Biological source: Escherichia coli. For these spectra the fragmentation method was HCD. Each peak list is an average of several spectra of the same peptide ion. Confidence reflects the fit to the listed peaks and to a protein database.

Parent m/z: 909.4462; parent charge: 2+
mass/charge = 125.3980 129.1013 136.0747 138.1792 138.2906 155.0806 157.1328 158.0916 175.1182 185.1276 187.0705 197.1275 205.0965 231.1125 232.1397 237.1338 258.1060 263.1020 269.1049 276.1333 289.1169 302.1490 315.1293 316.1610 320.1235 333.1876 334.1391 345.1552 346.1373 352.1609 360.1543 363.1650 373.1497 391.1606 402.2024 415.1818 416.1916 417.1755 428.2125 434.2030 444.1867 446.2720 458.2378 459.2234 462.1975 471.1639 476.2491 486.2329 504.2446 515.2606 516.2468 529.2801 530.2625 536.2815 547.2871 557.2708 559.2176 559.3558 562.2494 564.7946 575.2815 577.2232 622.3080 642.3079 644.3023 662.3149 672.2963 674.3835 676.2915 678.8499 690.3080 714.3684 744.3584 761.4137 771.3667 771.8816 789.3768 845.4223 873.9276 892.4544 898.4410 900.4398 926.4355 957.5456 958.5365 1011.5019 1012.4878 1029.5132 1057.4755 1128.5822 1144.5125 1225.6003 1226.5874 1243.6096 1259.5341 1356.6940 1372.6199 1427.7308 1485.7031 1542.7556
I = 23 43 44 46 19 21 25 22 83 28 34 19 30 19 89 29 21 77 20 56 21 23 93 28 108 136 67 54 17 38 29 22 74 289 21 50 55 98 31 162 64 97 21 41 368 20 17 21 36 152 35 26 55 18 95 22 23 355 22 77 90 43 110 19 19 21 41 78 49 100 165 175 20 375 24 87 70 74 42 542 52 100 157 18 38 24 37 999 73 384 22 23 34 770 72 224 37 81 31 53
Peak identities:
- int AI-CO, 157.1328
- y1-NH3, 158.0916
- y1, 175.1182
- int AI, 185.1276
- int DA, 187.0705
- int GF, 205.0965
- y2, 232.1397
- int VH, 237.1338
- int FD, 263.1020
- int HM, 269.1049
- b3, 276.1333
- y3-NH3, 316.1610
- int GFD, 320.1235
- y3, 333.1876
- int FDA, 334.1391
- int DVH, 352.1609
- a4, 363.1650
- b4-H2O, 373.1497
- b4, 391.1606
- int DAID, 415.1818
- a5, 434.2030
- b5-H2O, 444.1867
- y4, 446.2720
- b5, 462.1975
- int HMSD, 471.1639
- y9++, 515.2606
- a6, 547.2871
- b6-H2O, 557.2708
- y5, 559.3558
- y10++, 564.7946
- b6, 575.2815
- y11++, 622.3080
- a7, 662.3149
- b7-H2O, 672.2963
- y6, 674.3835
- y12++, 678.8499
- b7, 690.3080
- y13++, 714.3684
- y7, 761.4137
- b8-H2O, 771.3667
- y14++, 771.8816
- b8, 789.3768
- y15++, 845.4223
- y16++, 873.9276
- y8, 892.4544
- a9, 898.4410
- precursor-H2O++, 900.4398
- b9, 926.4355
- y9-H2O, 1011.5019
- y9-NH3, 1012.4878
- y9, 1029.5132
- b10, 1057.4755
- y10, 1128.5822
- b11, 1144.5125
- y11-H2O, 1225.6003
- y11-NH3, 1226.5874
- y11, 1243.6096
- b12, 1259.5341
- y12, 1356.6940
- b13, 1372.6199
- y13, 1427.7308
- b14, 1485.7031
- y14, 1542.7556
Sequence: AGFDAIDVHMSDLLTGR
ID confidence: 99%
Other possibilities: none close
Modified residues: none
Formula: C78H124N22O26S
Intensity explained: 87%
Backbone bonds with an ion: 16 of 16
From protein: Phosphoribosylformylglycinamidine synthase (purL, P15254)
Protein positions: 1063-1079
Stretches of unproven order: none